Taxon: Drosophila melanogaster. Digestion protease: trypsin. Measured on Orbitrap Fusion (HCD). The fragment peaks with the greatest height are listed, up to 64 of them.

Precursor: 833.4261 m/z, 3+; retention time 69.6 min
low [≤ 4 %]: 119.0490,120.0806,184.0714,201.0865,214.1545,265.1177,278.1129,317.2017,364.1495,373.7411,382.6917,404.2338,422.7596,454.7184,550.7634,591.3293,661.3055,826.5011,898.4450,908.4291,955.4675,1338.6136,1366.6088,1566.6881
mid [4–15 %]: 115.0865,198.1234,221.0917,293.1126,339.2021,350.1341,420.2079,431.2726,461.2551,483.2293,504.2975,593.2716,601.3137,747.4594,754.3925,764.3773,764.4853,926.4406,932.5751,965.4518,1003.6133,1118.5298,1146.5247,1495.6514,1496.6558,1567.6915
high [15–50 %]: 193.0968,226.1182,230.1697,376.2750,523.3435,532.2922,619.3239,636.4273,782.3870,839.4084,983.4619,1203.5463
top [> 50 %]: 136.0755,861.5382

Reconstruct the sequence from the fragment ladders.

Precursor m/z = 833.4261, charge = 3+, neutral mass = 2497.256 Da.

y ions: C-terminus first, starting mass water plus a proton (19.018):
y1 376.2750: +357.2572 = K(+229.16)
y2 523.3435: +147.0685 = F
y3 636.4273: +113.0838 = L/I
y4 764.4853: +128.0580 = Q
y5 861.5382: +97.0529 = P
y6 932.5751: +71.0369 = A
y7 1003.6133: +71.0382 = A
From: last y ion; to: whole peptide (MH+); difference: 1494.65 = residues not identified by this step

b series, reading in from the N-terminus, initial value a proton (1.007):
b1 317.2017: +316.1944 = S with the terminal +229.16
b2 404.2338: +87.0321 = S
b3 461.2551: +57.0213 = G
b4 532.2922: +71.0371 = A
b5 619.3239: +87.0317 = S
b6 782.3870: +163.0631 = Y
b7 839.4084: +57.0214 = G
b8 926.4406: +87.0322 = S
b9 983.4619: +57.0213 = G
b10 1146.5247: +163.0628 = Y
b11 1203.5463: +57.0216 = G
b12 1366.6088: +163.0625 = Y
b13 1495.6514: +129.0426 = E
b14 1566.6881: +71.0367 = A

The matched peptide reads [+229.1629]-SSGASYGSGYGYEAAPQIFK[+229.1629] and has a calculated mass of 2497.253 Da. Telling L from I takes more than these masses.

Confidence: 99%
Fragment annotation:
- imm. F, 120.0806
- imm. Y, 136.0755
- int(YG-CO), 193.0968
- int(PQ-CO), 198.1234
- int(EA), 201.0865
- int(YG), 221.0917
- int(PQ), 226.1182
- tag ion, 230.1697
- int(YE-CO), 265.1177
- int(GYG), 278.1129
- int(YE), 293.1126
- b1, 317.2017
- int(PQI), 339.2021
- int(GYE), 350.1341
- int(YEA), 364.1495
- y1, 376.2750
- b2, 404.2338
- y5-NH3^2, 422.7596
- y5^2, 431.2726
- b3, 461.2551
- a4, 504.2975
- y2, 523.3435
- b4, 532.2922
- a5, 591.3293
- b5-H2O, 601.3137
- b5, 619.3239
- y3, 636.4273
- y4-NH3, 747.4594
- a6, 754.3925
- b6-H2O, 764.3773
- y4, 764.4853
- b6, 782.3870
- b7, 839.4084
- y5, 861.5382
- a8, 898.4450
- b8-H2O, 908.4291
- b8, 926.4406
- y6, 932.5751
- a9, 955.4675
- b9-H2O, 965.4518
- b9, 983.4619
- y7, 1003.6133
- a10, 1118.5298
- b10, 1146.5247
- b11, 1203.5463
- a12, 1338.6136
- b12, 1366.6088
- b13, 1495.6514
- b13 13C, 1496.6558
- b14, 1566.6881
- b14 13C, 1567.6915